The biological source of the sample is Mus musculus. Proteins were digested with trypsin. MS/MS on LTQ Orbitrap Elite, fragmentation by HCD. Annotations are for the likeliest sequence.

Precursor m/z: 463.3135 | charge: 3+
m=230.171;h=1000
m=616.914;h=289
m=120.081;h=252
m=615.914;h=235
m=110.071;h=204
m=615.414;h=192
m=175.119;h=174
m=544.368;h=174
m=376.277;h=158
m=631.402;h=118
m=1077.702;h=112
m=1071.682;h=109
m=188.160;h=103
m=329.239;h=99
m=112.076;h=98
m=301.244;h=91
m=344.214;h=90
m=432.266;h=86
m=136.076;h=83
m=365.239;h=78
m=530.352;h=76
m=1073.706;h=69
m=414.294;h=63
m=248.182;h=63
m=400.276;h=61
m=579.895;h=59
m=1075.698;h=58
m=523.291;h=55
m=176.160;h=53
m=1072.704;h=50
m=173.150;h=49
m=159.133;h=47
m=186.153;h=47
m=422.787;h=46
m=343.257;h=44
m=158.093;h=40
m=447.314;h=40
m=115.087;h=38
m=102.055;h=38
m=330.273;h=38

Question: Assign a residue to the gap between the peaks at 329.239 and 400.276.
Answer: Subtraction gives 71.037, which matches the residue mass of alanine (A) (71.037).

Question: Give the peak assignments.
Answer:
376.277,y1
447.314,y2
544.368,y3
631.402,y4
530.352,y6(2+)
329.239,b1
400.276,b2
422.787,b4(2+)
301.244,a1
230.171,cleaved tag

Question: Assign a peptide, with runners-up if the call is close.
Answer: [TMT6plex]-VAK[TMT6plex]SPAK[TMT6plex], 0.99

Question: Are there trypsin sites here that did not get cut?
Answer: Missed cleavage count: 1; located after K3.

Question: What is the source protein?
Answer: Histone H1.1 (H1-1, P43275), residues 177 to 183.

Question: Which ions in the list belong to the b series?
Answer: b1, b2 and b4.